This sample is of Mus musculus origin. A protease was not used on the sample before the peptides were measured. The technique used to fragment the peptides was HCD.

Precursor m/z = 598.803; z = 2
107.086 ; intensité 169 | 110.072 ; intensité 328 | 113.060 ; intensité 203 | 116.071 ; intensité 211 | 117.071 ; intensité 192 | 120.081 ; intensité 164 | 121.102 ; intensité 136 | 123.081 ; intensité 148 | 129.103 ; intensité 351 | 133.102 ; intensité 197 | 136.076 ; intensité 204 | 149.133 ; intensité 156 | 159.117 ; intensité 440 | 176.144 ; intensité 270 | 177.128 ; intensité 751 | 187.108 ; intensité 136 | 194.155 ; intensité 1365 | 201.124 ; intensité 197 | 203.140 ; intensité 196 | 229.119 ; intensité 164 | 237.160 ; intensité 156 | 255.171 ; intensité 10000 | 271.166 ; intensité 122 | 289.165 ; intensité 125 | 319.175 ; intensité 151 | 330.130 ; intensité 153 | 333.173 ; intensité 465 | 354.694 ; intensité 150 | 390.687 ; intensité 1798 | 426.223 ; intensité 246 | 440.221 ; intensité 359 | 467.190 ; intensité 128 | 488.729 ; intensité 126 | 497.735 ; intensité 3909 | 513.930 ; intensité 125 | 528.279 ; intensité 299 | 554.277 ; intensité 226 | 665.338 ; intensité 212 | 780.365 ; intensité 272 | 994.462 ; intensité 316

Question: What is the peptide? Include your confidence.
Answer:
* (+42.01)-SRELHDVDLA (prob. 0.99)

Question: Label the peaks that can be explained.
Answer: imm. H (110.072) | y2 (203.140) | int. DVD (330.130) | b5 2+ (333.173) | b6 2+ (390.687) | b7 2+ (440.221) | int. HDVD (467.190) | b8-H2O 2+ (488.729) | b8 2+ (497.735) | b4 (528.279) | b9 2+ (554.277) | b5 (665.338) | b6 (780.365) | b8 (994.462)

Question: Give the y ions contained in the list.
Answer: y2.

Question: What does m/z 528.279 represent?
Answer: The ion observed at m/z 528.279 is b4. It represents the first 4 residues (SREL), charge 1+.